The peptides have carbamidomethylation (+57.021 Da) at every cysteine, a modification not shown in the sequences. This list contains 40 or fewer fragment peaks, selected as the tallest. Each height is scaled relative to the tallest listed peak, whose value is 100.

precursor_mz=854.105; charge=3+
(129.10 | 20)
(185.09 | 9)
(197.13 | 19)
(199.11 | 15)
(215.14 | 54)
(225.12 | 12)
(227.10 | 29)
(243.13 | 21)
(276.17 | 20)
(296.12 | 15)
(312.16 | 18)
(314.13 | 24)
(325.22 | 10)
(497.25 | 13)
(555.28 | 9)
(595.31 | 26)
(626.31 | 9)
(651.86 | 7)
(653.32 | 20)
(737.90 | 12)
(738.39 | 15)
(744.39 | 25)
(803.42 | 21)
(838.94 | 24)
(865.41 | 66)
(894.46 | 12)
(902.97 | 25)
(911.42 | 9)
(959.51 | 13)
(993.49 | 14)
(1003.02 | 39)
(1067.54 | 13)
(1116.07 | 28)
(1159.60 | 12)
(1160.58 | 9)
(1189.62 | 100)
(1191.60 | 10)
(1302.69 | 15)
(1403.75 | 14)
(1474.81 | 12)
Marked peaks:
276.17,y2 +TR
653.32,y5 +FTE
865.41,y7 +PD
993.49,y8 +K
497.25,y8(2+)
1189.62,y10 +PV
595.31,y10(2+)
651.86,y11(2+) +L
1403.75,y12 +T
737.90,y13(2+) +A
803.42,y14(2+) +M
838.94,y15(2+) +A
902.97,y16(2+) +Q
959.51,y17(2+) +L
1003.02,y18(2+) +S
1067.54,y19(2+) +E
1116.07,y20(2+) +P
744.39,y20(3+)
1159.60,y21(2+) +S
243.13,b2 +EL
894.46,y16-NH3(2+)
225.12,b2-H2O
312.16,b3-H2O
215.14,a2
185.09,int(SP)
197.13,int(PV)
199.11,int(PE-CO)
227.10,int(PE)
296.12,int(SPE-H2O)
314.13,int(SPE)
325.22,int(PVK)
555.28,int(PESLQ)
626.31,int(PESLQA)
Candidates:
#1 ELSPESLQAMATLPVKPDFTETR - 99%
PTMs: none
Molecular formula: C112H182N28O38S
Calculated mass: 2559.2891 Da
Matched intensity: 89%
Bond coverage: 16 of 22
Order not shown by the fragments: E1-L2, P14-V15, P17-D18, F19-E21, T22-R23

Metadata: Experimental condition: run type: standard. Fragmentation was carried out by HCD. The peptides are synthetic standards.